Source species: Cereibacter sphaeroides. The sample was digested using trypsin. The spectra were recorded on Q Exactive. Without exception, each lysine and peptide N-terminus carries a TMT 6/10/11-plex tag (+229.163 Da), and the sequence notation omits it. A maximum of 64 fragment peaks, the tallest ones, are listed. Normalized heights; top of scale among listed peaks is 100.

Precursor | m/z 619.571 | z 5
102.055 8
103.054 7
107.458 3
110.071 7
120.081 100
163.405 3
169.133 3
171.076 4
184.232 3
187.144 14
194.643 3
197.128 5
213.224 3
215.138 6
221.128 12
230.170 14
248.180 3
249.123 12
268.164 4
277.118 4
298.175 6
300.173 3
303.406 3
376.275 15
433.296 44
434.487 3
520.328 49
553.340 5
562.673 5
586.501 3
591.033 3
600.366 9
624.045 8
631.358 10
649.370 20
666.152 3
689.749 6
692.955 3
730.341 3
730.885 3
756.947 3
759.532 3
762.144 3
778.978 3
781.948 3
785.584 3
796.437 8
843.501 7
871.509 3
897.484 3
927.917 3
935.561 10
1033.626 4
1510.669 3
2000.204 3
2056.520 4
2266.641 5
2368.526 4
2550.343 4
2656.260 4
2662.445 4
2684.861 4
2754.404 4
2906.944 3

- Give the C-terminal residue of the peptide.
  K (lysine).

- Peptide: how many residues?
  20 amino acid residues.

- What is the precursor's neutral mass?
  Neutral mass: 3092.819 Da; formula: (m/z − 1.00728) × 5.

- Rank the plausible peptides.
  #1 TKPLKEGDEIALTLTFESGK [high]

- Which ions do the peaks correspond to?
  y1 = 376.275, y2 = 433.296, y3 = 520.328, y4 = 649.370, y5 = 796.437, y6 = 897.484, b6(2+) = 692.955, b8(2+) = 778.978, b9(2+) = 843.501, b9(3+) = 562.673, b10(3+) = 600.366, b11(2+) = 935.561, b11(3+) = 624.045, y4-H2O = 631.358, b13-H2O(2+) = 1033.626, internal-LT-CO = 187.144, internal-LT-H2O = 197.128, internal-LT = 215.138, internal-TF-CO = 221.128, internal-TF = 249.123, internal-FE = 277.118, imm. E = 102.055, imm. F = 120.081, tag ion = 230.170

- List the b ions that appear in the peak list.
  b6, b8, b9, b10 and b11.

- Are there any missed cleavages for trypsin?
  The count is 1, after K5.